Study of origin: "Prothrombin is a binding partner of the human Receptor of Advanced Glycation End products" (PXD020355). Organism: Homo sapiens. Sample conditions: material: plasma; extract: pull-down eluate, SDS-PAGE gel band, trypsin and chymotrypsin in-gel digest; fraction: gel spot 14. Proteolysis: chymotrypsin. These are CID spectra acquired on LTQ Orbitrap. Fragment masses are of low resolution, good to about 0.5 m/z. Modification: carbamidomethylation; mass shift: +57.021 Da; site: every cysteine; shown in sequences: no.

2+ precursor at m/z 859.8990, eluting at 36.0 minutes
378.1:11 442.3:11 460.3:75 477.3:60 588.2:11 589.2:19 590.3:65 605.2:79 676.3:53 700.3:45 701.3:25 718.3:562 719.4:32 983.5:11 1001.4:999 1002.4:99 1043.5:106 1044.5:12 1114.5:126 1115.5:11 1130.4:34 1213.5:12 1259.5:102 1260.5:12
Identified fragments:
- y4, 460.3
- y5, 589.2
- y6, 676.3
- y9, 1001.4
- y10, 1114.5
- b5, 605.2
- b6, 718.3
- b9, 1043.5
- b10, 1130.4
- b11, 1259.5
- y9-H2O, 983.5
- b5-NH3, 588.2
- b6-H2O, 700.3
- b6 isotope, 719.4
- y9 isotope, 1002.4
- b9 isotope, 1044.5
- y10 isotope, 1115.5
- b11 isotope, 1260.5
Top candidate: QDDFVIPDISEPGTW
Confidence: fairly high, 90%
Competing matches: none found
Cleavages seen: 5 of 14
Residues whose order the peaks leave open: Q1-V5, P7-I9, P12-W15